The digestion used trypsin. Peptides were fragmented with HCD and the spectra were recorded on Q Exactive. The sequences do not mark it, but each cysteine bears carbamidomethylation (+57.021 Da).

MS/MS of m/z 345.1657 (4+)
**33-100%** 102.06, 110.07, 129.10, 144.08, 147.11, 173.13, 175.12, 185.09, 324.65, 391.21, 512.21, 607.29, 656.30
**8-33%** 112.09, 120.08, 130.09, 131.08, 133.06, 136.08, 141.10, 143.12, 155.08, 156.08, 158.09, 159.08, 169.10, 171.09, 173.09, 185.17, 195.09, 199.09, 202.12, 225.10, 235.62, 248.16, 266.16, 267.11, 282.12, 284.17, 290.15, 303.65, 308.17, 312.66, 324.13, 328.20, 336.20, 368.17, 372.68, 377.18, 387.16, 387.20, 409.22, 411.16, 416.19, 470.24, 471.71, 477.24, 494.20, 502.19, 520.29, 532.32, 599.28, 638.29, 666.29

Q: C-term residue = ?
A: Residue: lysine (K).

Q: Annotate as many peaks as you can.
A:
147.11	y1+
284.17	y2+
470.24	y4+
235.62	y4++
599.28	y5+
656.30	y6+
377.18	y7++
129.10	y1-H2O+
130.09	y1-NH3+
266.16	y2-H2O+
638.29	y6-H2O+
607.29	b6-H2O+
282.12	int. SGH
324.13	int. GHE
411.16	int. SGHE
102.06	immonium E
110.07	immonium H

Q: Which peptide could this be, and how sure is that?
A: LSGHETPGEGEHK, high

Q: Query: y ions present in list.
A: y1, y2, y4, y5, y6 and y7.

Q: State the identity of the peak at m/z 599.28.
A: m/z 599.28 is y5+: the last 5 residues (EGEHK), charge 1+.

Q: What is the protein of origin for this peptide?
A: 5'-3' exoribonuclease 1 (xrn1, F1Q4U5, Danio rerio), residues 168 to 180; the same sequence is also encoded elsewhere (other genes: 1).

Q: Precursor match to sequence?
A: The mass error is +1.2 ppm, as the calculated m/z is 345.1653.